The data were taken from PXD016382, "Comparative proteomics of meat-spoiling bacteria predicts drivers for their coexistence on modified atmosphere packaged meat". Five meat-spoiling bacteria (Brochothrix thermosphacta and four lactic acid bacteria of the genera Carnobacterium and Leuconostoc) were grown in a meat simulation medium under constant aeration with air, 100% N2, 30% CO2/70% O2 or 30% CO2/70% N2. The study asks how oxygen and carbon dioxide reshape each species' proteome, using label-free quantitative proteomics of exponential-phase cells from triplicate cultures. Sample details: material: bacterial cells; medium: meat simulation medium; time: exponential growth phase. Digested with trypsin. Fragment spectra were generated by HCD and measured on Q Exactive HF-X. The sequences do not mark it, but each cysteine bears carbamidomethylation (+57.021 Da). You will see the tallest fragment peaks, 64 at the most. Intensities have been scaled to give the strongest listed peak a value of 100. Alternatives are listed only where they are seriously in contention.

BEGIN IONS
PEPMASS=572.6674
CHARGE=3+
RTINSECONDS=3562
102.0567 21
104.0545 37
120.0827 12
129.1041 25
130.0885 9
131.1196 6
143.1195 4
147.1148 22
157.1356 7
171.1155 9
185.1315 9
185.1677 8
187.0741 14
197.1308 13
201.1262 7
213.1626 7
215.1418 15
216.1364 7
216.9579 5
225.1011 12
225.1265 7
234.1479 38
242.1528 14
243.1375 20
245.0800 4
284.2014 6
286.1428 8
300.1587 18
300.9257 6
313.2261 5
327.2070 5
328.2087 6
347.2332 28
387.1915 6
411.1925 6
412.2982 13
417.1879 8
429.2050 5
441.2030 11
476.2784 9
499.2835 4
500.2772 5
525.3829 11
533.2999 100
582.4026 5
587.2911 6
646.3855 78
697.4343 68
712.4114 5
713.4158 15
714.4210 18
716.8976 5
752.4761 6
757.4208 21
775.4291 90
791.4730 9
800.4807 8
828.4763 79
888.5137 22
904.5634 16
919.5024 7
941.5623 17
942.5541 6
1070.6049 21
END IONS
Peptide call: KIAVLGDMLELGELSK
Confidence: firm
Runners-up: none in contention
Precursor error: +15.4 ppm
Matched intensity: 82%
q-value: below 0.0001
From protein: UDP-N-acetylmuramoyl-tripeptide--D-alanyl-D-alanine ligase (murF, A0A7Z8G501)
Species: Carnobacterium divergens
Observed mass: 1714.980 Da
Ions assigned:
  102.0567 immonium E
  104.0545 immonium M
  129.1041 y1-H2O
  130.0885 y1-NH3
  143.1195 AV-CO internal
  147.1148 y1
  157.1356 IA-CO internal
  171.1155 AV internal
  185.1315 IA internal
  185.1677 VL-CO internal
  187.0741 GE internal
  201.1262 LS internal
  213.1626 VL internal
  215.1418 LE-CO internal
  216.1364 y2-H2O
  225.1265 LE-H2O internal
  234.1479 y2
  243.1375 LE internal
  284.2014 IAV internal
  286.1428 LGD internal
  300.1587 ELG internal
  313.2261 b3
  347.2332 y3
  387.1915 GELS internal
  412.2982 b4
  417.1879 LGDM internal
  429.2050 ELGE internal
  476.2784 y4
  525.3829 b5
  533.2999 y5
  582.4026 b6
  646.3855 y6
  697.4343 b7
  757.4208 y7-H2O
  775.4291 y7
  800.4807 a8
  828.4763 b8
  888.5137 y8
  941.5623 b9
  1070.6049 b10